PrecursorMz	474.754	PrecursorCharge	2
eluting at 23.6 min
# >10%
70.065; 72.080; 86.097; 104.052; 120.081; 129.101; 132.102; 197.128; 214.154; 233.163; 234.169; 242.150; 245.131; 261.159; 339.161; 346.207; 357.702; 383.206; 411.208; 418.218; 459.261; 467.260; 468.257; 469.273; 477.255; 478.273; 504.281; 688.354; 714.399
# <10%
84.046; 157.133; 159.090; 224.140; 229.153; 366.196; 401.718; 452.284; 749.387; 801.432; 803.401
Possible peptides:
1. FIGNVGWR 0.90
Modifications: none | Elemental formula: C45H65N13O10 | Calculated monoisotopic mass: 947.4977 Da | Matched intensity: 41% | Source protein: Alginate export domain-containing protein (MEALZ_2285, G4SU60) | Location: 162-169 | Observed mass: 947.493 Da | Stretches of unproven order: G3-V5, G6-R8
Peak identities:
418.218 → y3
688.354 → y6
801.432 → y7
261.159 → b2
233.163 → a2
72.080 → Imm-V
86.097 → Imm-L/I
120.081 → Imm-F
159.090 → Imm-W

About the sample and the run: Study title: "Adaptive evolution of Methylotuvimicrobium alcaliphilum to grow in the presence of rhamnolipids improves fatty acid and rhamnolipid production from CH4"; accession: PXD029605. Biological source: Methylotuvimicrobium alcaliphilum 20Z. Batch cultures in 10 ml Pi medium (3% NaCl) under methane:air at 30°C; cells harvested at 24 and 48 h, stored at −80°C; whole-proteome digestion and LC-MS/MS per published protocol; label-free NSAF quantification. Recorded for this sample: material: cells; medium: Pi medium with methane. Protein digestion was performed with trypsin. Note that the instrument was 6550 iFunnel Q-TOF LC/MS.